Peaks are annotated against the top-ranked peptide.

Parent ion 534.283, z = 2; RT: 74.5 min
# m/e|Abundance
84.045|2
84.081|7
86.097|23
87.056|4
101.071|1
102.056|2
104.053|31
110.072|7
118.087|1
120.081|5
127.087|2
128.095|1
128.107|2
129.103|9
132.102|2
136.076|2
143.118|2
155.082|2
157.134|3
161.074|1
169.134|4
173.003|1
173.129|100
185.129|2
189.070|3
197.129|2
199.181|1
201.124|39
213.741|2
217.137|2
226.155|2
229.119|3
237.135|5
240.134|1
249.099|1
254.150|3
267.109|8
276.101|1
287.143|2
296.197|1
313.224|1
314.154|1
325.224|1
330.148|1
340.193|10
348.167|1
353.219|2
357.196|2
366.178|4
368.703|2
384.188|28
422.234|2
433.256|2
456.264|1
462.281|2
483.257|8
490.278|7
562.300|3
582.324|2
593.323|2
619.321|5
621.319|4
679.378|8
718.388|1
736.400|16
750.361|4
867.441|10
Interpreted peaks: 118.087 (y1) | 384.188 (y3) | 483.257 (y4) | 582.324 (y5) | 679.378 (y6) | 340.193 (y6^2) | 736.400 (y7) | 368.703 (y7^2) | 867.441 (y8) | 201.124 (b2) | 229.119 (y2-H2O) | 366.178 (y3-H2O) | 718.388 (y7-H2O) | 314.154 (b3-H2O) | 173.129 (a2) | 127.087 (internal-GP-CO) | 155.082 (internal-GP) | 161.074 (internal-MG-CO) | 169.134 (internal-PV-CO) | 189.070 (internal-MG) | 197.129 (internal-PV) | 237.135 (internal-VH) | 249.099 (internal-HE-H2O) | 254.150 (internal-GPV) | 267.109 (internal-HE) | 296.197 (internal-PVV) | 353.219 (internal-GPVV) | 433.256 (internal-PVVH) | 562.300 (internal-PVVHE) | 84.045 (E-H2O immonium) | 86.097 (L/I immonium) | 102.056 (E immonium) | 104.053 (M immonium) | 110.072 (H immonium)
First choice: SLMGPVVHEV
Confidence in the match: 0.99
Modifications: none | Theoretical neutral mass: 1066.5481 Da | Source protein: Pericentrin (PCNT, O95613) | Position in protein: 1754-1763 | Measured neutral mass: 1066.551 Da | Residues whose order the peaks leave open: S1-L2, H8-E9

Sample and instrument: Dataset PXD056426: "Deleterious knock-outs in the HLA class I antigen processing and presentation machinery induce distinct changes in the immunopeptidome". The sample was prepared from Homo sapiens. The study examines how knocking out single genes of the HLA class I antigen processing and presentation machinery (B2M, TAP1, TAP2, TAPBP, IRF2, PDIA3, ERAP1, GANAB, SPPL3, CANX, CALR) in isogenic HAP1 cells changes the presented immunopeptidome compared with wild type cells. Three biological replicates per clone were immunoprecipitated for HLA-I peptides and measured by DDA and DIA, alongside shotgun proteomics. Data were acquired on peptides that had not been treated with a protease. How were the spectra acquired? On Q Exactive HF, using HCD.